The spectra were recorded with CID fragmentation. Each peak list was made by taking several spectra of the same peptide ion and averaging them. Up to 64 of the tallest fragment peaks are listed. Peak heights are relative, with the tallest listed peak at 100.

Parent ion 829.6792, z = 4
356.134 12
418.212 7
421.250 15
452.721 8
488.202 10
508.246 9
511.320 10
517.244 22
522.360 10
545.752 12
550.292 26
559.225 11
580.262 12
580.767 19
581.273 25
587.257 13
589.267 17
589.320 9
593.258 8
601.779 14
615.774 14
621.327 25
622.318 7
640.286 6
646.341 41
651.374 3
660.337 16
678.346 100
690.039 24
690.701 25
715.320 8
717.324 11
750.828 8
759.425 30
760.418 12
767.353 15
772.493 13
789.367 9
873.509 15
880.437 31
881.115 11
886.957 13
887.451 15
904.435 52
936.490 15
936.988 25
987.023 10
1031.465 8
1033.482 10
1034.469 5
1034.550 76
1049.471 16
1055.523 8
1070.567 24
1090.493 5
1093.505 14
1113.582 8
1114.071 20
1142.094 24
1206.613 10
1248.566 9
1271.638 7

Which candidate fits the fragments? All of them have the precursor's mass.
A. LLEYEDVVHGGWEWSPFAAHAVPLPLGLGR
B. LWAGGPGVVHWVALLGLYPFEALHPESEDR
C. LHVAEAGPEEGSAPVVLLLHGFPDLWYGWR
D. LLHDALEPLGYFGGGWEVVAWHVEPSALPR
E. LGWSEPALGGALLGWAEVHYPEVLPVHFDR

Best fit: C
Matching the b and y ions to the spectrum gives 0 for A, 2 for B, 24 for C, 1 for D and 1 for E.

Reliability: 99%
Peak labels: 418.212 = y3; 421.250 = b4; 452.721 = b9++; 508.246 = b10-H2O++; 517.244 = b10++; 522.360 = PVVLL internal; 545.752 = b11++; 550.292 = b5; 580.262 = b12-H2O++; 581.273 = y4; 589.267 = b12++; 615.774 = b13-H2O++; 621.327 = b6; 640.286 = y10-NH3++; 660.337 = b7-H2O; 678.346 = b7; 690.039 = y17+++; 717.324 = y11++; 767.353 = y5; 880.437 = y6; 886.957 = y14++; 887.451 = y14++ isotope; 904.435 = b9; 936.490 = y15++; 936.988 = y15++ isotope; 1033.482 = b10; 1034.469 = b10 isotope; 1034.550 = y17++; 1090.493 = b11; 1113.582 = y19++; 1114.071 = y19++ isotope; 1142.094 = y20++; 1206.613 = y21++; 1248.566 = b13